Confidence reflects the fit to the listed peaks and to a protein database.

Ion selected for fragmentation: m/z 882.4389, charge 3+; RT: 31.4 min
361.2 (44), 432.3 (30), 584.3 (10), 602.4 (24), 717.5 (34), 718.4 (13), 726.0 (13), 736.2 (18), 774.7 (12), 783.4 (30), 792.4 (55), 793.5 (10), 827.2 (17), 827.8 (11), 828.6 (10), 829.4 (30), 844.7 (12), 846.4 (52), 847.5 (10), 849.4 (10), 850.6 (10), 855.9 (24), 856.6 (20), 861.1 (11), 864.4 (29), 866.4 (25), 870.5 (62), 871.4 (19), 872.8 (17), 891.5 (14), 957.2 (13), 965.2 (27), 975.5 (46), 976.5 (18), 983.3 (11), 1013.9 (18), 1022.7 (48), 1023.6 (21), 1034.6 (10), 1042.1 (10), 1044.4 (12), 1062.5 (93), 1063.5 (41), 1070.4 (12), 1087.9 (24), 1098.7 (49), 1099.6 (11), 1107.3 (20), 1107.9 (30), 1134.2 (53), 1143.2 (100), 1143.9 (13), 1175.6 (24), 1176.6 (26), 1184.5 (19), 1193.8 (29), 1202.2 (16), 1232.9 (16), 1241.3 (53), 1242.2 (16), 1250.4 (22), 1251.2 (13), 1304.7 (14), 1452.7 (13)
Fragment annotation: 361.2: y(3), 432.3: y(4), 602.4: y(6), 846.4: y(8), 975.5: y(9), 1062.5: y(10), 1175.6: y(11), 1304.7: y(12), 1202.2: y(22)++, 736.2: b(13)++, 792.4: b(14)++, 965.2: b(17)++, 1022.7: b(18)++, 1143.2: b(21)++, 1193.8: b(22)++, 866.4: b(8)-H2O, 1452.7: b(13)-H2O, 783.4: b(14)-H2O++, 891.5: b(16)-H2O++, 1042.1: b(19)-H2O++, 1134.2: b(21)-H2O++, 1241.3: b(23)-H2O++, 584.3: b(5)-NH3 or y(6)-H2O, 717.5: y(13)++ or y(7), 1098.7: b(10) or b(20)-H2O++, 1250.4: b(23)++ or y(23)-NH3++, 847.5: y(8) isotope, 976.5: y(9) isotope, 1063.5: y(10) isotope
Candidates, best first:
1. ELTEKPGETLNEELSEEDGLATIK	99%
Monoisotopic mass: 2644.2967 Da
Explained intensity: 62%
Backbone bonds with an ion: 11 of 23
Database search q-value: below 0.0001
Stretches of unproven order: E1-L2, T3-E12, G19-L20, I23-K24

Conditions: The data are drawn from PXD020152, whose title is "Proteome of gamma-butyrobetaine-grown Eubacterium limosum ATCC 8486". Origin (species): Eubacterium limosum. Sample details: strain: ATCC 8486; genome: CP019962.1; material: cells; treatment: gamma-butyrobetaine as growth substrate; dose: 50 mM; medium: defined anaerobic low salt medium. Digestion enzyme: trypsin. Measured on Orbitrap Fusion. Expect fragment mass errors of up to 0.5 m/z.